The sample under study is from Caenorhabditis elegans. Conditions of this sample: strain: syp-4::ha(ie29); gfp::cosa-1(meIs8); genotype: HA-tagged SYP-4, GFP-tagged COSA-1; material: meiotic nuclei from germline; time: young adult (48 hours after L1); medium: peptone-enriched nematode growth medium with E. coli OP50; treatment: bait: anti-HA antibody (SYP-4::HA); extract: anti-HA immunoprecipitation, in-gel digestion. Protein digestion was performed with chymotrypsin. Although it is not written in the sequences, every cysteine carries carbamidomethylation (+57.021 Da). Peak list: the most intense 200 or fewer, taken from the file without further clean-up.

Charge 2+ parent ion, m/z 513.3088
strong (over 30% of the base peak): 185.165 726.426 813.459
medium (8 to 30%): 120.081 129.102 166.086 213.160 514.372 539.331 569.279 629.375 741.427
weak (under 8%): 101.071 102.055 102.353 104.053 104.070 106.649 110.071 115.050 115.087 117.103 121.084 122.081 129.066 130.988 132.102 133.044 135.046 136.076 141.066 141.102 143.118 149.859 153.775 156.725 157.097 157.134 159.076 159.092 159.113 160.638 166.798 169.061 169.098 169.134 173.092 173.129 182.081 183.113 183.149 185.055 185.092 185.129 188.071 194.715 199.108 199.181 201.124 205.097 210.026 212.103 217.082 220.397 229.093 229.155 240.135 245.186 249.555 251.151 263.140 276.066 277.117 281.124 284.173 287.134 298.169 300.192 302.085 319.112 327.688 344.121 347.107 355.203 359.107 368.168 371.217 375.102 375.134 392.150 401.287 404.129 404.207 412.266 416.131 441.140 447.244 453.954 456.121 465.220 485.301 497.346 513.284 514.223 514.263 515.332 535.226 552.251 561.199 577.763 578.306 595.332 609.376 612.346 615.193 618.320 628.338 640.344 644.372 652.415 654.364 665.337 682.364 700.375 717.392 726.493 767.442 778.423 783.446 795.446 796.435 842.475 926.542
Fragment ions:
132.102  y1 +L
245.186  y2 +I
401.287  y3 +R
515.332  y4 +N
629.375  y5 +N
726.426  y6 +P
813.459  y7 +S
926.542  y8 +I
213.160  b2 +VI
300.192  b3 +S
612.346  y5-17
355.203  y6-17^2+
795.446  y7-18
796.435  y7-17
185.165  a2
157.097  internal-SP-28
173.129  internal-IS-28
183.113  internal-IS-18
185.092  internal-SP
201.124  internal-IS
212.103  internal-PN
229.093  internal-NN
595.332  internal-PNNRI
Putative peptide: VISPNNRIL
Conf.: almost certain
Mods: none | Chemical formula: C45H80N14O13 | Precursor mass error: +0.1 ppm | Intensity explained: 49% | Bond coverage: 8 of 8 | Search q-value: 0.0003 | Protein match: WD_REPEATS_REGION domain-containing protein (CELE_F49D11.10, A7DT40) | Precursor neutral mass: 1024.603 Da